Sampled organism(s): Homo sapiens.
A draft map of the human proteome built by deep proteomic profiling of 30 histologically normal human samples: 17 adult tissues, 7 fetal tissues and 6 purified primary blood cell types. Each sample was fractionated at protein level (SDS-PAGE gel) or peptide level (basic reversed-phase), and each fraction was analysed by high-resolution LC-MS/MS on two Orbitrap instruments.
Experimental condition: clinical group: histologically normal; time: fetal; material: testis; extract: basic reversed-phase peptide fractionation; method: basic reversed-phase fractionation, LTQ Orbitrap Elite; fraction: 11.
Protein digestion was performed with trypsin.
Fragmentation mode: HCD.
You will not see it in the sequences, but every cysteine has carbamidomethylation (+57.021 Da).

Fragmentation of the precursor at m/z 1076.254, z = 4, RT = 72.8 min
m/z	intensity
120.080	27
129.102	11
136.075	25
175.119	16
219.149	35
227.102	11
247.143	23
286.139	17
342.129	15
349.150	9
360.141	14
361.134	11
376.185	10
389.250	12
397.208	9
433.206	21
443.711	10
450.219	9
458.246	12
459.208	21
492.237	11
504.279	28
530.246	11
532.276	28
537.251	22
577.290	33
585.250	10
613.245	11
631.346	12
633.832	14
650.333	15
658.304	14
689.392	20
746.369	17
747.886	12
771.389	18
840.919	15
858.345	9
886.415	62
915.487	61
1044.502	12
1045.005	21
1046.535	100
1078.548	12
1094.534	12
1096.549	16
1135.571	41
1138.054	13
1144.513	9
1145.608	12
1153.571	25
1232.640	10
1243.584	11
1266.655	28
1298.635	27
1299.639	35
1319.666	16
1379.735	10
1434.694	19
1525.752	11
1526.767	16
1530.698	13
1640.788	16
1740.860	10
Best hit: FVEGVVDPEDGVSGTDFDYSVSNFVDNLYGYPEGKDTLR (confidence 99%)
Calculated monoisotopic mass: 4300.9601 Da; Backbone bonds with an ion: 19 of 38; Protein's organism: Homo sapiens; Observed mass: 4300.987 Da; Residues whose order the peaks leave open: F1-V2, P8-G11, S13-V21, S22-V25, N27-L28, P32-E33, G34-K35, T37-L38
Marked peaks:
y1+ 175.119
y3+ 389.250
y4+ 504.279
y6+ 689.392
y8+ 915.487
y8++ 458.246
y9+ 1078.548
y10+ 1135.571
y11+ 1298.635
y13+ 1525.752
y14+ 1640.788
y18++ 1044.502
b2+ 247.143
b3+ 376.185
b4+ 433.206
b5+ 532.276
b6+ 631.346
b7+ 746.369
b11+ 1144.513
b12+ 1243.584
a2+ 219.149
VEG internal 286.139
DPE internal 342.129
SNF internal 349.150
SGTD internal 361.134
PEDGVS internal 585.250
immonium F 120.080
immonium Y 136.075
y18++ isotope 1045.005
y11+ isotope 1299.639
y13+ isotope 1526.767